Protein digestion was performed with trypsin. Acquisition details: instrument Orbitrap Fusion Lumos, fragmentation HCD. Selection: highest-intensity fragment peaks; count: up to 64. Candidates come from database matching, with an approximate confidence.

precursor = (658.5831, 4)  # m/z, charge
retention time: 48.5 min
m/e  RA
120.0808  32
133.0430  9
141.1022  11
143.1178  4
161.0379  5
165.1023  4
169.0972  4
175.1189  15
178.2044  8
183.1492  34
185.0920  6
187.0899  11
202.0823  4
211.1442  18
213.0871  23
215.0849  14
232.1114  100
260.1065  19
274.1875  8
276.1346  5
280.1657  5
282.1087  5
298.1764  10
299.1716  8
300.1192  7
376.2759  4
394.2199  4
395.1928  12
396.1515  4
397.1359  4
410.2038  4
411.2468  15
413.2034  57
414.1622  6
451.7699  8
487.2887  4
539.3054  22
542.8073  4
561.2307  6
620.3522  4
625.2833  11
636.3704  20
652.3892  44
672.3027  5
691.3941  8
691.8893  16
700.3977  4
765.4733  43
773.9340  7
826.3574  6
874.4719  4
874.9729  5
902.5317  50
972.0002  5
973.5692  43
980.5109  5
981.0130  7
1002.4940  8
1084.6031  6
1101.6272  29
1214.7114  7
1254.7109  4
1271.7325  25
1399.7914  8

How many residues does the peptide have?
It contains 23 residues.

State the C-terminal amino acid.
The residue is arginine (R).

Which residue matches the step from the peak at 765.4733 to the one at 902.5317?
That is a gap of 137.0584, so it matches histidine (H) (residue mass 137.0589).

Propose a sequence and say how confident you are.
C(cam)VPLSDPDSNFQGLQAHLLQHVR - secure

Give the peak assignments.
imm(F) 120.08 | a1 133.04 | y1 175.12 | int. PL-CO 183.15 | int. DP-CO 185.09 | int. SN 202.08 | int. PL 211.14 | int. DP 213.09 | a2 232.11 | b2 260.11 | y2 274.19 | int. FQ 276.13 | int. PLS-H2O 280.17 | int. SDP-H2O 282.11 | int. PLS 298.18 | int. QGL 299.17 | int. SDP 300.12 | y3-NH3 394.22 | y3 411.25 | int. PLSD 413.20 | int. PDSN 414.16 | y7(2+) 451.77 | y8(2+) 487.29 | y4 539.31 | y9-NH3(2+) 542.81 | int. PDSNF 561.23 | int. PLSDPD 625.28 | y11(2+) 636.37 | y5 652.39 | b6 672.30 | y12-NH3(2+) 691.89 | y12(2+) 700.40 | y6 765.47 | y13(2+) 773.93 | y15(2+) 874.47 | y15(2+) 13C 874.97 | y7 902.53 | y17-NH3(2+) 972.00 | y8 973.57 | y17(2+) 980.51 | y17(2+) 13C 981.01 | y9-NH3 1084.60 | y9 1101.63 | y10 1214.71 | y11-NH3 1254.71 | y11 1271.73 | y12 1399.79

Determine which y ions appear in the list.
y1, y2, y3, y4, y5, y6, y7, y8, y9, y10, y11, y12, y13, y15 and y17.

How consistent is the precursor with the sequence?
The error is +0.4 ppm relative to the theoretical m/z of 658.5829.

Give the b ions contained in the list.
b2 and b6.

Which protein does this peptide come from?
GDH/6PGL endoplasmic bifunctional protein (H6pd, Q8CFX1), residues 621 to 643.